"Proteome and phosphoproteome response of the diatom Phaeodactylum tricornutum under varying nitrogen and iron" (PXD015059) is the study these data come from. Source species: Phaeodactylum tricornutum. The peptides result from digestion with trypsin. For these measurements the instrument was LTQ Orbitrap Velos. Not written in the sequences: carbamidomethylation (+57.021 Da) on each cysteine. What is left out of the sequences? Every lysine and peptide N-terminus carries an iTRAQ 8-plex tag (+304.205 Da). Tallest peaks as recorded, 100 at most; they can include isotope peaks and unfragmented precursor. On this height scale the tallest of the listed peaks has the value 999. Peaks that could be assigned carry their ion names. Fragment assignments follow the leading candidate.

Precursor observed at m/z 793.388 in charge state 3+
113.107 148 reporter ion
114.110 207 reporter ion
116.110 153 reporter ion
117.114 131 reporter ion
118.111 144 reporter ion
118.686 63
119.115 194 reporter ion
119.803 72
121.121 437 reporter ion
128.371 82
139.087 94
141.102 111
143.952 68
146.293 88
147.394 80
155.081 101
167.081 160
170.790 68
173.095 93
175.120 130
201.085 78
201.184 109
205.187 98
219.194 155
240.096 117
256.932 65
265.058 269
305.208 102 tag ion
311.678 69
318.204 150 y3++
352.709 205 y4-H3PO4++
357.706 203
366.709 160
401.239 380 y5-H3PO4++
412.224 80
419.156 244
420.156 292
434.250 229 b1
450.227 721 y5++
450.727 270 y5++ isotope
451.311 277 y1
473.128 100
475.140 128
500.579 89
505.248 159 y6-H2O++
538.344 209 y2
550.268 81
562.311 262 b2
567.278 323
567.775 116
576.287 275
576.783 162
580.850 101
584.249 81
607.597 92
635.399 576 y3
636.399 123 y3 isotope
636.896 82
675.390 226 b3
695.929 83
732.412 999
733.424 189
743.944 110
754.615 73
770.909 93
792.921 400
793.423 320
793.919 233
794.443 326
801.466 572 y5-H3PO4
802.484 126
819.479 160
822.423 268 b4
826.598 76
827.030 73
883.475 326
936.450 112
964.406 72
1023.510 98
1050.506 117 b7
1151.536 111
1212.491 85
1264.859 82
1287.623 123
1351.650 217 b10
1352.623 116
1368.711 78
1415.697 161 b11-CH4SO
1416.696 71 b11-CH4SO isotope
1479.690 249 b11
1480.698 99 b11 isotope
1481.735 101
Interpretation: EQLM(ox)GGNTAEQPS(ph)PSK
Chance of being right: 99%
Explained intensity: 43%; Cleavages seen: 10 of 15; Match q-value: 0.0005; Neutral mass: 2377.142 Da